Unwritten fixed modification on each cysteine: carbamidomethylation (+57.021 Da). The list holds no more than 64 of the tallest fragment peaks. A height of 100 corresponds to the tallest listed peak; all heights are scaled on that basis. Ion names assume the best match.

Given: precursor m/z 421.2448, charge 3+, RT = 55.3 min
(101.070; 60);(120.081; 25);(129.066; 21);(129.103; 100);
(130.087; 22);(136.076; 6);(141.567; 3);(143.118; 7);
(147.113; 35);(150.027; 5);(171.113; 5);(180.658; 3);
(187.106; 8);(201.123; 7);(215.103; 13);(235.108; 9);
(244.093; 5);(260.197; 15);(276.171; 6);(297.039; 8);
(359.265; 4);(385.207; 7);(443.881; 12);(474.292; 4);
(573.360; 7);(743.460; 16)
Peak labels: a2 101.07, immonium F 120.08, b2 129.07, y1-H2O 129.10, y1-NH3 130.09, int. GI-CO 143.12, y1 147.11, int. GI 171.11, int. VD-CO 187.11, int. VD 215.10, b3 244.09, y2 260.20, int. FK 276.17, y3 359.27, int. GIVD 385.21, y4 474.29, y5 573.36, y7 743.46
Top hit: GADFKGIVDVLK
Posterior probability: 99%
Close rivals: n/a
Mods: none
Calculated mass: 1260.7078 Da
From protein: Elongation factor G (fusA, A0A0B7GUM4)
Position in protein: 167-178
Measured neutral mass: 1260.713 Da
Order not fixed by the main ion series: G1-A2, F4-K5, G6-I7

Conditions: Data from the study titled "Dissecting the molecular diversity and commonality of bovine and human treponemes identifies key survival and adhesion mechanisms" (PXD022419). Peptides were generated by digestion with trypsin. Recorded on Q Exactive.